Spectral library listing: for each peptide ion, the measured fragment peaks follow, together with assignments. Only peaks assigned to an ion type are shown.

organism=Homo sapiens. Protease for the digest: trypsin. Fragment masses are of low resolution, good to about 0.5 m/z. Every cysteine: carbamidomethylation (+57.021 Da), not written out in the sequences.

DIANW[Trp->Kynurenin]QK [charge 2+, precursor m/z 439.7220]
201.01 <0.44> [a2+]
228.99 <0.24> [b2+]
275.10 <0.03> [y2+]
382.43 <0.05> [y6++]
414.18 <0.02> [b4+]
430.58 <0.79> [parent-H2O++]
465.22 <0.02> [y3+]
579.30 <0.13> [y4+]
580.21 <0.02> [y4+ 13C]
650.27 <1.00> [y5+]
651.22 <0.11> [y5+ 13C]
Estimated confidence: probable